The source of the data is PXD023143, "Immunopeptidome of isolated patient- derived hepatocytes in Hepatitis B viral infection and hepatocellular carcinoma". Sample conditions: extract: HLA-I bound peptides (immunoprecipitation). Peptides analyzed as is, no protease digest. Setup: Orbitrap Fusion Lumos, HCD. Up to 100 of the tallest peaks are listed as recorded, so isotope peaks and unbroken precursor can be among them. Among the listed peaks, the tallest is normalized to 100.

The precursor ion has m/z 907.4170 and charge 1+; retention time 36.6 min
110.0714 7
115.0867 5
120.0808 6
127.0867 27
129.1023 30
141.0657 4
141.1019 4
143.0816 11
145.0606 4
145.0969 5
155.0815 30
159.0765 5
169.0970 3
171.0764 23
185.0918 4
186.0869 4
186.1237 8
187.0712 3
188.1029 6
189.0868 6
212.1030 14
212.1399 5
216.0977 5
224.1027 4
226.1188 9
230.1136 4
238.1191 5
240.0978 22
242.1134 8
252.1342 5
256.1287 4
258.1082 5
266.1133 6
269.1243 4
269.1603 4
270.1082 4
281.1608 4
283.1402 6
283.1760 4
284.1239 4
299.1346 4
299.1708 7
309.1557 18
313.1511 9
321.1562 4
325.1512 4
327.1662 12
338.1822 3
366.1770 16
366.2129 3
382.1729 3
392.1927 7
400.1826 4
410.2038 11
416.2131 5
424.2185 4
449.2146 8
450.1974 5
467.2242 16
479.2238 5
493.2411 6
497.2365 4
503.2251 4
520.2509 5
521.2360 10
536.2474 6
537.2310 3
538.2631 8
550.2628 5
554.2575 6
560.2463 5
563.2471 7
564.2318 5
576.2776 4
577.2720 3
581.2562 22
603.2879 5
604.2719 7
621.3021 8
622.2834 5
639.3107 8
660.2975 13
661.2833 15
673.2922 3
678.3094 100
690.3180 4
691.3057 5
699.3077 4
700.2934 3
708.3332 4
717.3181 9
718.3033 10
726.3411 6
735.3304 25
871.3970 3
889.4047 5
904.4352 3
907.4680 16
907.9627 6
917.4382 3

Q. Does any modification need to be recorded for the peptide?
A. No, nothing to report.

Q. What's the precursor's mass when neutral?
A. Evaluating 1 × (m/z − 1.00728) gives 906.410 Da.

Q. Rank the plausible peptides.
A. ATGPPNTSY
Estimated confidence: 0.99

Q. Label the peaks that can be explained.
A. 581.2562 is y5 | 678.3094 is y6 | 735.3304 is y7 | 230.1136 is b3 | 327.1662 is b4 | 424.2185 is b5 | 538.2631 is b6 | 639.3107 is b7 | 726.3411 is b8 | 563.2471 is y5-H2O | 564.2318 is y5-NH3 | 660.2975 is y6-H2O | 661.2833 is y6-NH3 | 717.3181 is y7-H2O | 718.3033 is y7-NH3 | 309.1557 is b4-H2O | 520.2509 is b6-H2O | 521.2360 is b6-NH3 | 621.3021 is b7-H2O | 622.2834 is b7-NH3 | 708.3332 is b8-H2O | 145.0969 is a2 | 299.1708 is a4 | 889.4047 is p-H2O | 238.1191 is int(TGP-H2O) | 252.1342 is int(GPP) | 256.1287 is int(TGP) | 313.1511 is int(PNT) | 366.1770 is int(GPPN) | 400.1826 is int(PNTS) | 410.2038 is int(PPNT) | 497.2365 is int(PPNTS)

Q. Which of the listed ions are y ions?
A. y5, y6 and y7.

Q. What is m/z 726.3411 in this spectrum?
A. m/z 726.3411 is due to b8, that is, the first 8 residues (ATGPPNTS), charge 1+.

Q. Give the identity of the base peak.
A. Assignment for m/z 678.3094: y6, i.e. the last 6 residues (PPNTSY), charge 1+.

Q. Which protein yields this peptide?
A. Tumor susceptibility gene 101 protein (TSG101, Q99816), residues 155 to 163.